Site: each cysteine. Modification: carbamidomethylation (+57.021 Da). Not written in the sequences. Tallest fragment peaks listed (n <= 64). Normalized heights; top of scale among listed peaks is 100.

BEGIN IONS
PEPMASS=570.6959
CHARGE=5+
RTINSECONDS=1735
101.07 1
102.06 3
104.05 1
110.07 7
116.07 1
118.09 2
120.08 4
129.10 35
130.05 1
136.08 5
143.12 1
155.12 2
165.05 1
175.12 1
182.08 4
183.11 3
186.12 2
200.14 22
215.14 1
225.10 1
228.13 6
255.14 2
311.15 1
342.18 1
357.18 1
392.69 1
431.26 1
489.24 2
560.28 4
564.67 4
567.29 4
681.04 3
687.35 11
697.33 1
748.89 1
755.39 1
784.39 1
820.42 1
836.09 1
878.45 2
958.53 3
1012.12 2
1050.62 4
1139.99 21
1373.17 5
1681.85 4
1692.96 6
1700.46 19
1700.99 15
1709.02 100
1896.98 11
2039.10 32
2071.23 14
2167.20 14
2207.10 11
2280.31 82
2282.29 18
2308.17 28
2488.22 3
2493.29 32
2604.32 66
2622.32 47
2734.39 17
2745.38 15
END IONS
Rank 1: NLEGKTFYSKKDRPLCKSHAFSHV
Chance of being right: 99%
Molecular formula: C127H197N37O36S
Precursor mass error: -0.4 ppm
Explained intensity: 38%
Backbone bonds with an ion: 14 of 23
From protein: PDZ and LIM domain protein 7 (PDLIM7, Q9NR12)
Residues: 434-457
Order not shown by the fragments: N1-L2, G4-K5, S9-K10, K11-K17
What each peak is:
- 102.06: Imm-E
- 110.07: Imm-H
- 118.09: y1
- 120.08: Imm-F
- 136.08: Imm-Y
- 200.14: a2
- 228.13: b2
- 255.14: y2
- 342.18: y3
- 357.18: b3
- 392.69: y7(2+)
- 489.24: y4
- 560.28: y5
- 567.29: parent-17(5+)
- 687.35: y17(3+)
- 697.33: y6
- 784.39: y7
- 1681.85: y14
- 1896.98: y16
- 2207.10: y18
- 2308.17: y19
- 2493.29: y21
- 2604.32: y22-18
- 2622.32: y22

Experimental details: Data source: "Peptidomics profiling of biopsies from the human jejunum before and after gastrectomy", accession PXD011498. Species of origin: Homo sapiens. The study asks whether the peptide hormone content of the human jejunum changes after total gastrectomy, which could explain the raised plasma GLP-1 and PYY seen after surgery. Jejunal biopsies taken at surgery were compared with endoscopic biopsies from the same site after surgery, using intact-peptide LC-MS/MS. Biopsies were homogenised in 6 M guanidine HCl, proteins were precipitated with 80% acetonitrile, and peptides were cleaned by HLB micro-elution SPE, then reduced and alkylated. Nano/normal-flow LC-MS/MS ran on a Q Exactive Plus with data-dependent acquisition; peptides were identified in Peaks. Conditions of this sample: material: jejunum biopsy tissue; extract: peptides, guanidine HCl homogenate, acetonitrile precipitation, HLB solid phase extraction, reduced and alkylated. No digest: the peptides were measured without adding a protease.